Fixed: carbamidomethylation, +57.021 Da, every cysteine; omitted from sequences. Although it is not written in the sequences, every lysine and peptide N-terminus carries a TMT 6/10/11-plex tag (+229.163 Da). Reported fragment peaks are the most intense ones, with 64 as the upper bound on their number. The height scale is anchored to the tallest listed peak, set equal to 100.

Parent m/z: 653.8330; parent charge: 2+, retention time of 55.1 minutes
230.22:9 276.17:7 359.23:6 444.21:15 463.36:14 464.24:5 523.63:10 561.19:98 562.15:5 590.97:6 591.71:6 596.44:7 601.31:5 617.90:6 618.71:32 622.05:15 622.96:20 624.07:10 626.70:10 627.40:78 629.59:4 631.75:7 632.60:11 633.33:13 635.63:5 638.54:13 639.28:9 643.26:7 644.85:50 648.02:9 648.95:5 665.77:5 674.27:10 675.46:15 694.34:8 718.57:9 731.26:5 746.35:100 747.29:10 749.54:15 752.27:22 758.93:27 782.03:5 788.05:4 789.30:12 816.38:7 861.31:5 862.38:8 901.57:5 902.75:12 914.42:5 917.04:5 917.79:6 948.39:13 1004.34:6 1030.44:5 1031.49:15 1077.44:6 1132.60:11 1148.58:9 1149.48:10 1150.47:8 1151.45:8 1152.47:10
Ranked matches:
- ESDIGWSGAR (prob. 99%)
Precursor mass error: -0.1 ppm
Matched intensity: 37%
Backbone bonds with an ion: 7 of 9
Source protein: Astrotactin-2 (Astn2, Q80Z10)
Protein positions: 81-90
What each peak is:
m/z 633.33: y6
m/z 746.35: y7
m/z 861.31: y8
m/z 948.39: y9
m/z 359.23: b1
m/z 561.19: b3
m/z 674.27: b4
m/z 731.26: b5
m/z 1004.34: b7
m/z 1132.60: b9
m/z 644.85: parent-H2O^2
m/z 562.15: b3 13C
m/z 747.29: y7 13C

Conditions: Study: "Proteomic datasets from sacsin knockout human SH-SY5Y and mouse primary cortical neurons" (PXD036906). The sample was obtained from Mus musculus. Protein digestion was performed with trypsin. The method of fragmentation was CID. Expect fragment mass errors of up to 0.5 m/z.